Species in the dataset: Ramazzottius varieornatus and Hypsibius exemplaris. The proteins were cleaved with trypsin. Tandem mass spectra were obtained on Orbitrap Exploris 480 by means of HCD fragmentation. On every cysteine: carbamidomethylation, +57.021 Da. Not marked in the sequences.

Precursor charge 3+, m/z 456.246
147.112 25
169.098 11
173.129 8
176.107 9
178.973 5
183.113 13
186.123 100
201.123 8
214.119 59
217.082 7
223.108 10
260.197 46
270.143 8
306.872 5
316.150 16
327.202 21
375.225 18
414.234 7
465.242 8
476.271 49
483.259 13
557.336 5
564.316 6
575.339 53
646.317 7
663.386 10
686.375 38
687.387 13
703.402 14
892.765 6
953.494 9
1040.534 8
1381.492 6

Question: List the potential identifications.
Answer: NVLSSYQVTDLK, 99%

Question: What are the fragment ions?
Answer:
- 147.11: y1
- 260.20: y2
- 375.23: y3
- 476.27: y4
- 575.34: y5
- 703.40: y6
- 953.49: y8
- 1040.53: y9
- 214.12: b2
- 327.20: b3
- 414.23: b4
- 686.38: y6-NH3
- 483.26: b5-H2O
- 646.32: b6-H2O
- 186.12: a2
- 173.13: int. LS-CO
- 183.11: int. LS-H2O
- 201.12: int. LS
- 217.08: int. TD
- 316.15: int. VTD